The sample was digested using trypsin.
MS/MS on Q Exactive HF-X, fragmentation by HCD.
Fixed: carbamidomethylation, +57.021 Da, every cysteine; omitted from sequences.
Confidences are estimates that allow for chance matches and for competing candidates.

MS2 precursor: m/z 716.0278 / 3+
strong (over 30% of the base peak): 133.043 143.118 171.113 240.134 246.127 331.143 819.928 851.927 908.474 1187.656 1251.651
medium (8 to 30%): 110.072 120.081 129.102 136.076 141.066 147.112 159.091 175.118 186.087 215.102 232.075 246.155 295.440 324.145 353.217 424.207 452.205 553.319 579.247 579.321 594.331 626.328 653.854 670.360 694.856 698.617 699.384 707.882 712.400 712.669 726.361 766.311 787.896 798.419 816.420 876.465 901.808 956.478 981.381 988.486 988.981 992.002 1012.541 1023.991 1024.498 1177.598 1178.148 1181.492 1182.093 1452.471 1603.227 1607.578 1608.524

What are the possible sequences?
VACIGAWHPSK[GG]VM[Oxidation]FSVAR
Est. probability: 99%
Also possible: none found

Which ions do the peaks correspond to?
y1 175.118
y2 246.155
y5 579.321
y6 726.361
y10 1251.651
y10(2+) 626.328
y11(2+) 694.856
y12(2+) 787.896
y14(2+) 851.927
y15(2+) 908.474
y16(2+) 988.486
y17(2+) 1023.991
b2 171.113
b3 331.143
y10-CH4SO 1187.656
y10-CH4SO(2+) 594.331
y14-CH4SO(2+) 819.928
y15-CH4SO(2+) 876.465
y16-CH4SO(2+) 956.478
y17-CH4SO(2+) 992.002
a2 143.118
int AC 232.075
int WH 324.145
int GAWH 452.205
immonium H 110.072
immonium F 120.081
immonium C(cam) 133.043
immonium W 159.091
y16(2+)+i 988.981
y17(2+)+i 1024.498

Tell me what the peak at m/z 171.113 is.
The peak at m/z 171.113 comes from b2, that is, the first 2 residues (VA), charge 1+.

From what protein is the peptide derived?
60s ribosomal protein l3 (A0A0F7SSD0), residues 250 to 267.